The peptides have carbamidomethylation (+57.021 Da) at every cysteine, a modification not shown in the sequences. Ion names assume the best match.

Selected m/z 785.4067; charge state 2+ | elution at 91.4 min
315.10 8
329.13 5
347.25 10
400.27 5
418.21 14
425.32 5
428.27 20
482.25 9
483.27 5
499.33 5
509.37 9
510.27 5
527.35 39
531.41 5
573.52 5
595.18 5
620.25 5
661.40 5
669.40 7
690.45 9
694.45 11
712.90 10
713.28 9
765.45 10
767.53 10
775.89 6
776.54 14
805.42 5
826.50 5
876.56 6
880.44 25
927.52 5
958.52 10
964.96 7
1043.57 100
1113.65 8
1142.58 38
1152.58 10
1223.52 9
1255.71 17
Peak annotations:
  347.25 y3
  418.21 y4
  531.41 y5
  694.45 y6
  765.45 y7
  880.44 y8
  1043.57 y9
  1142.58 y10
  1255.71 y11
  315.10 b3
  428.27 b4
  527.35 b5
  690.45 b6
  805.42 b7
  876.56 b8
  1152.58 b10
  1223.52 b11
  329.13 y3-H2O
  509.37 b5-H2O
  499.33 a5
  776.54 precursor-H2O^2
Peptide matches:
1. VSQLVYDAYLAAEK [0.99]
Mods: none
Monoisotopic mass: 1568.8086 Da
Mass error: -6.2 ppm
Matched intensity: 75%
Protein: Heterokaryon incompatibility domain-containing protein (AB1Y20_018942, A0AB34JPV5)
Location: 431-444
Organism: Prymnesium parvum
Order taken from the database: V1-Q3, A12-K14

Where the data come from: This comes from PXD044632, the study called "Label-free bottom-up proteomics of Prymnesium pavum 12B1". The sample under study is from Prymnesium parvum. Experimental condition: strain: 12B1; material: lyophilized cell pellet; extract: tryptic peptides (urea/SDS lysate). The digestion used trypsin. Fragmentation was carried out by CID, with Orbitrap Fusion as the instrument. Expect fragment mass errors of up to 0.5 m/z.